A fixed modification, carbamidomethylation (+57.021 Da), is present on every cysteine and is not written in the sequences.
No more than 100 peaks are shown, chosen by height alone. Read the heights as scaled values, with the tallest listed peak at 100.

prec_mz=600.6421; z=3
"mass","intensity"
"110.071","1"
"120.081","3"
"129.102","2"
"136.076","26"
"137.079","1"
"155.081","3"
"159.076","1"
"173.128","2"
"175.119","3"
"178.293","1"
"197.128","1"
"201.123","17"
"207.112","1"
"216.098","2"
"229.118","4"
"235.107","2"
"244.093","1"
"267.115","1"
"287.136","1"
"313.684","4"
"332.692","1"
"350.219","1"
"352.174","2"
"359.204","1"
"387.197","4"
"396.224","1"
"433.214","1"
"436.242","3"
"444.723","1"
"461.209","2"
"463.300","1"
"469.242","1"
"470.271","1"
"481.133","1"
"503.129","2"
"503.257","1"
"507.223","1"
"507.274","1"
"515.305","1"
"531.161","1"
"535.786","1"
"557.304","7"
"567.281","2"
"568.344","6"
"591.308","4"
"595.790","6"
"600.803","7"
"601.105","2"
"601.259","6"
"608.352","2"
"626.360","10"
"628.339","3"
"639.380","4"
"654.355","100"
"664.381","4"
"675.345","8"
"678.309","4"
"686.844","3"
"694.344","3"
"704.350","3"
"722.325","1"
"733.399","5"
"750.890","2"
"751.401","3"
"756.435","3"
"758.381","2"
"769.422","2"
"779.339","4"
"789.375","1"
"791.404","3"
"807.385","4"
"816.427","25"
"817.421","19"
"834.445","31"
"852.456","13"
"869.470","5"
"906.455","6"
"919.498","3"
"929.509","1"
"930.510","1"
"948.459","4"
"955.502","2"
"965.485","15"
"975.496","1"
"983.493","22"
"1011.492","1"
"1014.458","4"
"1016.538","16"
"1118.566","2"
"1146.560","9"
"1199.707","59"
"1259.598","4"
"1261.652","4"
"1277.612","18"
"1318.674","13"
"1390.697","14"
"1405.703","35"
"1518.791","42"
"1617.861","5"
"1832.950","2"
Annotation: 175.119 is y1 +R | 387.197 is y3 +PS[Formyl] | 557.304 is y5 +GL | 654.355 is y6 +P | 948.459 is y8 +MY | 350.219 is b3 +HIV | 463.300 is b4 +L | 664.381 is b7 +SGG | 332.692 is b7(2+) | 751.401 is b8 +S | 852.456 is b9 +T | 983.493 is b10 +M | 1146.560 is b11 +Y | 733.399 is b8-H2O | 834.445 is b9-H2O | 965.485 is b10-H2O | 955.502 is a10 | 1118.566 is a11 | 110.071 is immonium H | 136.076 is immonium Y | 137.079 is immonium Y isotope
Peptide: HIVLSGGSTMYPGLPS[Formyl]R - fairly confident
Chemical formula: C79H126N22O24S
Calculated monoisotopic mass: 1798.9036 Da
Mass error: +0.5 ppm
Explained intensity: 37%
Cleavages seen: 10 of 16
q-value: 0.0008
Measured neutral mass: 1798.904 Da

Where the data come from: organism=Mus musculus. The sample: material: CD4+ effector T cells; extract: Strep-Tactin affinity purification of PD-1 complexes. The proteins underwent trypsin digestion. The experiment used Orbitrap Fusion Lumos as its mass spectrometer. These are deconvoluted peaks, so an ion of higher charge, the precursor included, can appear at its 1+ m/z.